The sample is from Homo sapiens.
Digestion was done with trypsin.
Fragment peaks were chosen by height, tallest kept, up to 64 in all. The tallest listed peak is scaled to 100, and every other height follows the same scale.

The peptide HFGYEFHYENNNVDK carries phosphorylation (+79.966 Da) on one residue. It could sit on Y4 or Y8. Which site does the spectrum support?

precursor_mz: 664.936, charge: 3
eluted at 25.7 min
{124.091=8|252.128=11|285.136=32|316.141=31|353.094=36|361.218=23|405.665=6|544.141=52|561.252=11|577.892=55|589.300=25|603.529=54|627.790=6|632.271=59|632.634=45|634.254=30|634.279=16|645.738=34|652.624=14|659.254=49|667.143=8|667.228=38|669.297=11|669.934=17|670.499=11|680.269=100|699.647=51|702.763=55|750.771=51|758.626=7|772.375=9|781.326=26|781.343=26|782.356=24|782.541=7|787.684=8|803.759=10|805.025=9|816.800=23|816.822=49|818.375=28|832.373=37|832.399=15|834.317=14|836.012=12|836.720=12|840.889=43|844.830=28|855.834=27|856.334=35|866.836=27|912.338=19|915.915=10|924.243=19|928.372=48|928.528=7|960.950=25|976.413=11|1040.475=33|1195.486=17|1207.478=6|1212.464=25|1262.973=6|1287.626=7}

A fit to b5 at 634.254, y10(2+) at 680.269 and b6 at 781.326 is obtained with Y8 and not with Y4. The modification is assigned to Y8: HFGYEFHY[Phospho]ENNNVDK.

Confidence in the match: secure, 99%
Fragment ions: 285.136 [b2]; 589.300 [y5]; 632.271 [p-H3PO4(3+)]; 634.254 [b5]; 645.738 [b9(2+)]; 659.254 [p-NH3(3+)]; 680.269 [y10(2+)]; 702.763 [b10(2+)]; 750.771 [b11-H2O(2+)]; 781.326 [b6]; 816.800 [b12(2+)]; 832.373 [y7]; 928.372 [y14(2+)]; 1212.464 [y9]